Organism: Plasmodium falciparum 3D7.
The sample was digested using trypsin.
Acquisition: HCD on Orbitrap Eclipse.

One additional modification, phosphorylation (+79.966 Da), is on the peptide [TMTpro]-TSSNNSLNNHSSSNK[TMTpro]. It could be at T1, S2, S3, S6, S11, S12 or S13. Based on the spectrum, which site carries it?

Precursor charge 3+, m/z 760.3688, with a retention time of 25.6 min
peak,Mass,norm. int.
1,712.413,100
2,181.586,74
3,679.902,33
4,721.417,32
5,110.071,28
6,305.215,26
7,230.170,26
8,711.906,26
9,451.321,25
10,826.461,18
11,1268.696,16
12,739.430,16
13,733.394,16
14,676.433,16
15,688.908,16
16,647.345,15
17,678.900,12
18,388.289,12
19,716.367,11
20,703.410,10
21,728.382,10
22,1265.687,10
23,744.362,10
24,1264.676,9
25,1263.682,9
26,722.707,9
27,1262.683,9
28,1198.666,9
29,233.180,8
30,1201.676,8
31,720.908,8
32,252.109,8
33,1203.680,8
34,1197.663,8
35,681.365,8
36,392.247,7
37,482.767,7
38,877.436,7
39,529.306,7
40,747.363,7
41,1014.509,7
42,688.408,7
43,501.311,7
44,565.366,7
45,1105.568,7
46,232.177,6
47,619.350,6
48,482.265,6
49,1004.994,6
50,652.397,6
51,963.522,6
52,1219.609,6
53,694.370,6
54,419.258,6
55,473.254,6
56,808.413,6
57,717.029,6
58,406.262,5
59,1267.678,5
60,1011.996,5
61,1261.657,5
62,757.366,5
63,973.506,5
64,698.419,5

Site: S6. Peptide: [TMTpro]-TSSNNS[Phospho]LNNHSSSNK[TMTpro]. The ion evidence from b4 at 694.370 and b5 at 808.413 matches a modified S6 and not a modification on S3. There is a fit between b4 at 694.370 and b5 at 808.413 and S6, and none between b4 at 694.370 and b5 at 808.413 and S2. There is a fit between b1 at 406.262, b4 at 694.370 and b5 at 808.413 and S6, and none between b1 at 406.262, b4 at 694.370 and b5 at 808.413 and T1.

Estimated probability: 0.98
Identified fragments: 110.071 imm(H), 305.215 whole tag, 406.262 b1, 451.321 y1, 473.254 y6-H2O^2, 482.265 y6^2, 482.767 y6^2+i, 565.366 y2, 652.397 y3, 694.370 b4, 721.417 y4-H2O, 739.430 y4, 808.413 b5, 826.461 y5, 877.436 b6-H3PO4, 963.522 y6